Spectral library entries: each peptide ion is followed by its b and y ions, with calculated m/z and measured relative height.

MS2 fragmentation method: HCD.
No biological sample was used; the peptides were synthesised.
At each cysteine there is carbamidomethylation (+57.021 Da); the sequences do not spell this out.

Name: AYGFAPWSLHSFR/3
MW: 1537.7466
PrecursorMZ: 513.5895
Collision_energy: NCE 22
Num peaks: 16
235.11 14 b2
292.13 4 b3
409.22 1 y3
439.20 2 b4
510.23 1 b5
515.27 38 y8++
546.28 2 y4
550.79 23 y9++
624.32 9 y10++
652.83 100 y11++
659.36 1 y5
734.36 6 y12++
746.39 3 y6
932.47 2 y7
1029.53 6 y8
1100.56 1 y9

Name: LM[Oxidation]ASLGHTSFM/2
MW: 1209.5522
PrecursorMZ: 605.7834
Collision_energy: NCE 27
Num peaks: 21
150.06 9 y1
261.13 28 b2
297.13 10 y2
332.16 11 b3
340.15 4 y6++
414.21 2 b8++
419.20 5 b4
457.72 8 b9++
531.26 7 b10++
532.28 5 b5
549.24 9 y10++
622.27 2 y5
679.29 11 y6
726.36 3 b7
792.37 8 y7
827.41 4 b8
879.40 15 y8
914.44 21 b9
950.44 100 y9
1061.51 4 b10
1097.48 6 y10

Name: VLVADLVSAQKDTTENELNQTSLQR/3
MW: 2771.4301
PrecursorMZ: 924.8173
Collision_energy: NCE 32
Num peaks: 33
175.12 35 y1
213.16 100 b2
303.18 13 y2
312.23 30 b3
383.27 9 b4
416.26 10 y3
498.29 27 b5
503.29 26 y4
604.34 39 y5
611.38 22 b6
710.44 3 b7
721.40 3 b14++
732.40 25 y6
846.44 60 y7
888.94 10 y15++
907.46 7 b17++
952.97 5 y16++
959.53 34 y8
988.49 11 y17++
1032.00 21 y18++
1081.54 14 y19++
1088.57 17 y9
1138.08 6 y20++
1195.59 12 y21++
1202.61 19 y10
1231.11 13 y22++
1239.69 6 b12
1280.65 15 y23++
1331.66 12 y11
1432.70 9 y12
1533.75 6 y13
1648.78 11 y14
1776.87 5 y15

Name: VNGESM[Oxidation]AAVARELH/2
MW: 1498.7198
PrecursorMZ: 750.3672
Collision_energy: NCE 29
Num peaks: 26
156.08 100 y1
214.12 21 b2
269.16 19 y2
271.14 15 b3
398.20 5 y3
400.18 7 b4
433.75 2 y8++
507.26 3 y9++
550.78 16 y10++
554.30 14 y4
615.30 5 y11++
616.29 6 b12++
625.34 39 y5
643.81 36 y12++
700.83 30 y13++
724.41 37 y6
776.32 5 b8
795.45 42 y7
866.48 39 y8
1013.52 13 y9
1100.55 30 y10
1102.53 3 b11
1229.59 4 y11
1231.57 9 b12
1286.62 10 y12
1344.66 36 b13

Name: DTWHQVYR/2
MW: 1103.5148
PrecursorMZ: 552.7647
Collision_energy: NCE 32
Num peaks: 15
175.12 19 y1
217.08 7 b2
338.18 14 y2
351.69 79 y5++
403.16 1 b3
437.25 25 y3
444.73 42 y6++
495.25 20 y7++
540.22 10 b4
565.31 83 y4
668.28 10 b5
702.37 100 y5
767.35 7 b6
888.45 25 y6
930.41 3 b7

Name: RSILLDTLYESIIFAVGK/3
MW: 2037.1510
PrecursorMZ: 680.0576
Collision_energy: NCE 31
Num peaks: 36
147.11 12 y1
204.13 35 y2
244.14 1 b2
261.16 8 y5++
292.20 2 b5++
303.20 21 y3
317.70 1 y6++
349.71 2 b6++
357.22 3 b3
374.24 26 y4
374.24 26 y7++
400.24 12 b7++
456.78 5 b8++
470.31 19 b4
521.31 45 y5
538.31 6 b9++
563.81 1 y10++
583.39 20 b5
602.83 6 b10++
634.39 55 y6
646.35 3 b11++
670.88 3 y12++
698.42 48 b6
747.48 17 y7
759.43 2 b13++
799.47 77 b7
834.51 53 y8
912.55 100 b8
946.53 2 b17++
963.55 39 y9
1075.61 19 b9
1126.61 31 y10
1204.66 6 b10
1239.70 2 y11
1291.69 7 b11
1404.77 5 b12

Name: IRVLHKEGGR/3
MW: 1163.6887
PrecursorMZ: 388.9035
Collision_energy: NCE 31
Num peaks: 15
175.12 9 y1
270.19 8 b2
273.65 27 y5++
289.16 40 y3
310.21 8 b5++
342.18 12 y6++
369.26 8 b3
374.25 35 b6++
418.20 100 y4
438.77 16 b7++
448.26 2 y8++
482.34 41 b4
546.30 40 y5
619.40 41 b5
683.36 3 y6

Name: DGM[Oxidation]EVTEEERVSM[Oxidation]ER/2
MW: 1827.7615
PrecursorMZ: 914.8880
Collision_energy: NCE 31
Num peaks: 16
173.06 5 b2
175.12 93 y1
304.16 17 y2
320.09 20 b3
449.13 34 b4
461.72 24 y7++
526.25 25 y8++
538.23 15 y4
548.20 8 b5
590.77 17 y9++
637.30 16 y5
690.82 28 y11++
755.35 10 y12++
828.86 16 y13++
857.37 100 y14++
922.44 10 y7

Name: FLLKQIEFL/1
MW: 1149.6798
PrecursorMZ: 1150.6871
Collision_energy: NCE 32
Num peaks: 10
261.16 67 b2
279.17 5 y2
374.24 26 b3
502.34 12 b4
630.40 100 b5
743.48 47 b6
777.45 26 y6
872.52 31 b7
890.53 9 y7
1019.59 16 b8